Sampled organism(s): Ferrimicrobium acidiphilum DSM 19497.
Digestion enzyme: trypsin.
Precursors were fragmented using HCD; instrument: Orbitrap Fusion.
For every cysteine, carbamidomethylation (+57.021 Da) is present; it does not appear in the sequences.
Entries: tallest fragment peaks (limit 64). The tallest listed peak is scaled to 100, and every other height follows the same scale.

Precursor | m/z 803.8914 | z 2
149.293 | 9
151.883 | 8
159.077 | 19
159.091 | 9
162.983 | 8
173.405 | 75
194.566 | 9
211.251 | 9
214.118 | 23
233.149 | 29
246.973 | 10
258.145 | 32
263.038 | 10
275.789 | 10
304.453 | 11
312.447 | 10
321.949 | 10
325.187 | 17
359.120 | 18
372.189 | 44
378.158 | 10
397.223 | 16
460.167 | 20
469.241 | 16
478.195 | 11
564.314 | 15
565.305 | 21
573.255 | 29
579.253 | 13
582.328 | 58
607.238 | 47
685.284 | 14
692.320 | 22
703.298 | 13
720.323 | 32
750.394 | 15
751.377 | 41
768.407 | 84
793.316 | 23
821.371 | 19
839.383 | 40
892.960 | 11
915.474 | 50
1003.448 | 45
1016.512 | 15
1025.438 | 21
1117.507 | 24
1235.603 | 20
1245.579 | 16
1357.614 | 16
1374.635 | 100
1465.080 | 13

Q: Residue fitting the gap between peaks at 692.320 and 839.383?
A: The gap amounts to 147.063; the matching residue is phenylalanine (F) at residue mass 147.068.

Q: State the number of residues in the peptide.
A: Residue count: 14.

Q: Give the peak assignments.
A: 233.149 (y(2) +LT); 692.320 (y(6)); 839.383 (y(7) +F); 1235.603 (y(10) +PLW); 159.077 (b(2) +SA); 258.145 (b(3) +V); 372.189 (b(4) +N); 469.241 (b(5) +P); 582.328 (b(6) +L); 768.407 (b(7) +W); 915.474 (b(8) +F); 1016.512 (b(9) +T); 1245.579 (b(11) +DN); 1374.635 (b(12) +E); 573.255 (y(5)-H2O); 821.371 (y(7)-H2O); 564.314 (b(6)-H2O); 565.305 (b(6)-NH3); 750.394 (b(7)-H2O); 751.377 (b(7)-NH3); 1357.614 (b(12)-NH3); 214.118 (internal VN); 325.187 (internal NPL); 359.120 (internal DNE); 397.223 (internal PLW); 460.167 (internal TDNE); 478.195 (internal FTDN); 159.091 (imm. W)

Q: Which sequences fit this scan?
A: SAVNPLWFTDNELT [secure, 99%]

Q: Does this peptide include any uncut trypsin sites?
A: No missed sites.

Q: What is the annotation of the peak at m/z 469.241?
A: Peak m/z 469.241 -> b(5): the first 5 residues (SAVNP), charge 1+.

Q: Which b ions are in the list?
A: b2, b3, b4, b5, b6, b7, b8, b9, b11 and b12.